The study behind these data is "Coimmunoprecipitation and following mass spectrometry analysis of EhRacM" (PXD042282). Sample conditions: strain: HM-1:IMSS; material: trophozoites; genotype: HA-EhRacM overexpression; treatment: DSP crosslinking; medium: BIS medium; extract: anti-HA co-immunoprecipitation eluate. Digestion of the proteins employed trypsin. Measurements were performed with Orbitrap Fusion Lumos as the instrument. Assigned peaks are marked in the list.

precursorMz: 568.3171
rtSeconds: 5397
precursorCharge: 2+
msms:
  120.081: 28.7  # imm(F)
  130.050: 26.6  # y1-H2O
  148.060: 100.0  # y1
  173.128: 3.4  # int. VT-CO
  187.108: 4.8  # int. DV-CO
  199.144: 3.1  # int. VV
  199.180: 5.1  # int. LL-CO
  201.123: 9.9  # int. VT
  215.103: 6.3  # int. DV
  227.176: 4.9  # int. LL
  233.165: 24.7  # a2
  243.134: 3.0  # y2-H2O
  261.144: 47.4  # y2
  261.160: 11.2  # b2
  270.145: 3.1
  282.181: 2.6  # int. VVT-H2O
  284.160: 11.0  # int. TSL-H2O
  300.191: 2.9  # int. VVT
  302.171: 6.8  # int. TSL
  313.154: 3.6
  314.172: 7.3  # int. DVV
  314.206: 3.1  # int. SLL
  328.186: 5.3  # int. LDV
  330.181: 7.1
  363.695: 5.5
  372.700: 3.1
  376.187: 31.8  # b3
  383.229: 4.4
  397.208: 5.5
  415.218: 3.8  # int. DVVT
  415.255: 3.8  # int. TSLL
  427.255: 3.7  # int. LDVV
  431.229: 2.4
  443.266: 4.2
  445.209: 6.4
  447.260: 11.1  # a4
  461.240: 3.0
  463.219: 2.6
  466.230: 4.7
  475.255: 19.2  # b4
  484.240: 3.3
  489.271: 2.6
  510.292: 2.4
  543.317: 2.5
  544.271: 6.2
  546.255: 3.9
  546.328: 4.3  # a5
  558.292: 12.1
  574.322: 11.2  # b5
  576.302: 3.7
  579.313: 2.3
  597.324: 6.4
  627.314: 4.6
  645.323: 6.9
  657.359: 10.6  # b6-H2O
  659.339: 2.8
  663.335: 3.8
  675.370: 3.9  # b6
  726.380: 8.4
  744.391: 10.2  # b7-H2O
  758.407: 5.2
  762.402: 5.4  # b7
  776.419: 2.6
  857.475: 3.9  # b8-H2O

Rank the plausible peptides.
* FLDVVTSLLE, probability 99%

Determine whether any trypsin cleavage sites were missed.
There are none.

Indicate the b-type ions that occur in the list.
b2, b3, b4, b5, b6 and b7.

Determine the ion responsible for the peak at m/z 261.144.
The signal at m/z 261.144 is annotated y2: the last 2 residues (LE), charge 1+.